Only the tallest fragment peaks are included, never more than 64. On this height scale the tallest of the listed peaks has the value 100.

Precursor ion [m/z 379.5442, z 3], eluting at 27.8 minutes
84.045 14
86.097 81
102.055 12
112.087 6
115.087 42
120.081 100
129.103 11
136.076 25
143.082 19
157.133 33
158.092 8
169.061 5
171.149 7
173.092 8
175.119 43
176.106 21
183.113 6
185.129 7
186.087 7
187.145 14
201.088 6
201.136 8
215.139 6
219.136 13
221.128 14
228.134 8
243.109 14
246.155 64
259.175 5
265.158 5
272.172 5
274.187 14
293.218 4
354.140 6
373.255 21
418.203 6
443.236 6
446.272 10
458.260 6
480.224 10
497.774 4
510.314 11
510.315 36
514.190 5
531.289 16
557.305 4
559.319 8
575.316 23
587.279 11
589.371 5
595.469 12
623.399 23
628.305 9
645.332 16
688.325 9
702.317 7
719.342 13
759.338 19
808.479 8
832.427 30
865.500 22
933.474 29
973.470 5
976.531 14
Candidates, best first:
1. AAEGGQLHVVR | 99%
Modifications: none; Elemental formula: C48H81N17O15; Theoretical neutral mass: 1135.6098 Da; Precursor mass error: +0.8 ppm; Share of listed intensity explained: 37%; Bond coverage: 8 of 10; From protein: Uncharacterized protein (LOC112282460, A9TM36); Protein positions: 96-106; Neutral mass: 1135.611 Da; Order not fixed by the main ion series: G5-Q6
Fragment ions: [(175.12, "y1"), (274.19, "y2"), (373.26, "y3"), (510.32, "y4"), (623.40, "y5"), (808.48, "y7"), (865.50, "y8"), (497.77, "y9++"), (143.08, "b2"), (158.09, "y1-NH3"), (976.53, "y9-H2O"), (115.09, "a2"), (243.11, "internal GGQ"), (84.05, "Imm-E-H2O"), (86.10, "Imm-L/I"), (102.06, "Imm-E"), (112.09, "Imm-R-NH3")]

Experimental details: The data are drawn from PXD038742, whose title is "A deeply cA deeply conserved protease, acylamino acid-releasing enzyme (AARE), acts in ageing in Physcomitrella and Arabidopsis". The study examines the role of acylamino acid-releasing enzymes (AARE), proteases acting on oxidized proteins, in plant ageing in the moss Physcomitrella and in Arabidopsis. Proteomics here covers immunoprecipitations of Citrine-tagged PpAARE isoforms from Physcomitrella protonema to identify the tagged protein and its interaction partners, including other AARE isoforms. The sample: organism: Physcomitrella patens. The peptides come from proteins digested with trypsin. Data acquired on Q Exactive.